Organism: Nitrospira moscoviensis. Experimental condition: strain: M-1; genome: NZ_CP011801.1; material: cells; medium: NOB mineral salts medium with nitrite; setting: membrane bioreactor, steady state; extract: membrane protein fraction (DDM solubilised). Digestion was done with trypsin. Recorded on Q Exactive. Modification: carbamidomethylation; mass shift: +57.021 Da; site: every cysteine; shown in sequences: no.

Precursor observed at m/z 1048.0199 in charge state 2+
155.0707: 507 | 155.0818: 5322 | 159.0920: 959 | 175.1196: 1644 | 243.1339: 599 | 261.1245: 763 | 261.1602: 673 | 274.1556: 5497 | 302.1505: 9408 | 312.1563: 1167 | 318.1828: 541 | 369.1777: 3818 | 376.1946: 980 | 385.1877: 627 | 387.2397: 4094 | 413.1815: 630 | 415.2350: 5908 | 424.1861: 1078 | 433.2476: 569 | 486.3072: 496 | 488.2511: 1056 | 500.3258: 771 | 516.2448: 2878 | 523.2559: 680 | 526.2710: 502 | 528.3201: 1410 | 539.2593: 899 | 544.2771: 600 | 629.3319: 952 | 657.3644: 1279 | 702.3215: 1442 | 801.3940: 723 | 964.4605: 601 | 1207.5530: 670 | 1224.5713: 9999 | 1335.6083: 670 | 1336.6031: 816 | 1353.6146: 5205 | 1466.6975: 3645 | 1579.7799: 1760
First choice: (+27.99)-SVPGFLIEPYYVYYSNR (probable, 85%)
Modified residues: formylation on the N-terminus; Molecular formula: C101H139N21O28; Theoretical neutral mass: 2094.0098 Da; Precursor error: +7.3 ppm; Explained intensity: 81%; Cleavages seen: 12 of 16; From protein: Alginate export domain-containing protein (NITMOv2_4425, A0A0K2GIM6); Taxon: Nitrospira moscoviensis; Neutral mass: 2094.025 Da; Residues the ladder does not order: S1-P3, P9-Y10, S15-N16
Peak identities:
155.08 → internal-PG
175.12 → y1
243.13 → internal-IE
261.12 → internal-PY
261.16 → internal-FL
302.15 → internal-PGF
312.16 → b3
318.18 → internal-GFL
369.18 → b4
376.19 → y3
415.24 → internal-PGFL
424.19 → internal-PYY
488.25 → a5
516.24 → b5
523.26 → internal-PYYV
528.32 → internal-PGFLI
539.26 → y4
629.33 → b6
657.36 → internal-PGFLIE
702.32 → y5
801.39 → y6
964.46 → y7
1207.55 → y9-NH3
1224.57 → y9
1335.61 → y10-H2O
1336.60 → y10-H2O isotope
1353.61 → y10
1466.70 → y11
1579.78 → y12